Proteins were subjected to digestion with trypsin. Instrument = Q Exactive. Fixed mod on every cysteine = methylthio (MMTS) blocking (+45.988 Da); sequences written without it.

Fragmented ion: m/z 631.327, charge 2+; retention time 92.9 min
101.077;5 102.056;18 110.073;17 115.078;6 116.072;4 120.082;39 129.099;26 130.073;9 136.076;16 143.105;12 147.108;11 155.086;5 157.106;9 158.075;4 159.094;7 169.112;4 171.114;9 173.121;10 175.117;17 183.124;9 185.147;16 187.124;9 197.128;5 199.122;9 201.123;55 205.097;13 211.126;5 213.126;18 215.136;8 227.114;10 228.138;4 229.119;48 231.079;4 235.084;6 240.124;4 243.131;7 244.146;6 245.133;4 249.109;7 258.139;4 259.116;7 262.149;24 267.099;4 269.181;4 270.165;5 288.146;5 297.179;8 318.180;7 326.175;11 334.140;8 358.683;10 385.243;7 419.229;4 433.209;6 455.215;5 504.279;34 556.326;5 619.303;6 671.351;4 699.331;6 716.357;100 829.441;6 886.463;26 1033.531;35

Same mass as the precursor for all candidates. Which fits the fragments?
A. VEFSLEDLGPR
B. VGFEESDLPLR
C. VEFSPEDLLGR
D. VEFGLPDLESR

Candidate D: VEFGLPDLESR.

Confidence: 0.99
Fragment assignments: y6 at 716.357; a2 at 201.123; b2 at 229.119; imm. F at 120.082; y9 at 1033.531; y4 at 504.279; y8 at 886.463; y2 at 262.149; imm. E at 102.056; y1 at 175.117; FG internal at 205.097; y6(2+) at 358.683; GL internal at 171.114; EFG internal at 334.140; FGL internal at 318.180; y7 at 829.441; y5 at 619.303; y6-NH3 at 699.331; b4 at 433.209; PDLE internal at 455.215